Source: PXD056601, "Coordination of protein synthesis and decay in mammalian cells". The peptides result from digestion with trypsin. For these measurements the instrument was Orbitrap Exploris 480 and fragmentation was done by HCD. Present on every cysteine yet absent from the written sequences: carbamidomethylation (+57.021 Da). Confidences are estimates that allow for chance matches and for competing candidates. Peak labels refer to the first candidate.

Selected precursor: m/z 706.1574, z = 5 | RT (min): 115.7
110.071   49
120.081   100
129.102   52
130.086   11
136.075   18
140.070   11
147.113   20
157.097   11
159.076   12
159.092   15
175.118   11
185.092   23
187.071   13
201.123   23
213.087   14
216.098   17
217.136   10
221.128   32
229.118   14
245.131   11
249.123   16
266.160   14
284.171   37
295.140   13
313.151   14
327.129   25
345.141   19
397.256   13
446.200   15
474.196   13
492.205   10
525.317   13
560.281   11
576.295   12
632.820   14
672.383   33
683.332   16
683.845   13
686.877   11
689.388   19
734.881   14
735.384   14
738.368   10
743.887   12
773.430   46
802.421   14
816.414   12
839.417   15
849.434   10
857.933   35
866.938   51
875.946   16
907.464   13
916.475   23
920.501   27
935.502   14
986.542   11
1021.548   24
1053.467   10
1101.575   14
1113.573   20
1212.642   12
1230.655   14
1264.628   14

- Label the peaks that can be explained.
  110.071 imm. H, 120.081 imm. F, 129.102 y(1)-H2O+, 130.086 y(1)-NH3+, 136.075 imm. Y, 147.113 y(1)+, 157.097 PS-CO internal, 159.076 GT internal, 185.092 PS internal, 187.071 GE internal, 201.123 TV internal, 213.087 b(2)-H2O+, 216.098 TN internal, 221.128 TF-CO internal, 249.123 TF internal, 266.160 y(2)-H2O+, 284.171 y(2)+, 295.140 PSQ-H2O internal, 313.151 PSQ internal, 327.129 b(3)-H2O+, 345.141 b(3)+, 397.256 y(3)+, 474.196 b(4)-H2O+, 492.205 b(4)+, 525.317 y(4)+, 632.820 y(11)++, 672.383 y(5)+, 734.881 b(13)-H2O++, 735.384 b(13)-NH3++, 738.368 y(13)-H2O++, 743.887 b(13)++, 773.430 y(6)+, 816.414 b(14)-H2O++, 839.417 y(15)++, 866.938 b(15)-H2O++, 875.946 b(15)++, 916.475 b(16)-H2O++, 920.501 y(7)+, 1021.548 y(8)+, 1230.655 b(11)-H2O+, 1264.628 y(11)+

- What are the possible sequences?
  ETNFKPFGTLLHTYTVPSQTGGETFTFQIHK (very strong)

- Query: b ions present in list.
  b3, b4, b13 and b15.

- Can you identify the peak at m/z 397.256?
  m/z 397.256, ion y(3)+, the last 3 residues (IHK), charge 1+.